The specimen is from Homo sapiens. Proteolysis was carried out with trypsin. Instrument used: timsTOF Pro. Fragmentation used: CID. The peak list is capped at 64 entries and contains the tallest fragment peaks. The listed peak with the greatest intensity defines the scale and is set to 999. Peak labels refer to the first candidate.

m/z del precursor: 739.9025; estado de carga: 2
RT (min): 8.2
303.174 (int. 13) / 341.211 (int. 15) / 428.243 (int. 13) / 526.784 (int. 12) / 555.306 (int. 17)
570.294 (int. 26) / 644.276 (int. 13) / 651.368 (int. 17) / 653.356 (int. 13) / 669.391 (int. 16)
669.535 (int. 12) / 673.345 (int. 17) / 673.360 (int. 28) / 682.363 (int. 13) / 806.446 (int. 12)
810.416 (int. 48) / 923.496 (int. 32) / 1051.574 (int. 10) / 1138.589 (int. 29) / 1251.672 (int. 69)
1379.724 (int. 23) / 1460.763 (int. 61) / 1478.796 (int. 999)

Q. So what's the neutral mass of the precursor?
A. The calculation (m/z − 1.00728) × 2 returns 1477.790 Da.

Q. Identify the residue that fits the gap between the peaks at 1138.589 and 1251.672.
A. A difference of 113.083 is observed; it matches leucine or isoleucine (L/I), residue mass 113.084.

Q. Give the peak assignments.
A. 303.174 y2+, 673.360 y5+, 810.416 y6+, 923.496 y7+, 1051.574 y8+, 1138.589 y9+, 1251.672 y10+, 1379.724 y11+, 341.211 b3+, 428.243 b4+, 669.391 b6+, 806.446 b7+, 651.368 b6-H2O+, 1478.796 precursor+

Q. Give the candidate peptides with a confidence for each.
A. VQISQLHQEIQR 0.99

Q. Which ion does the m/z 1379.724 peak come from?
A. m/z 1379.724 is y11+: the last 11 residues (QISQLHQEIQR), charge 1+.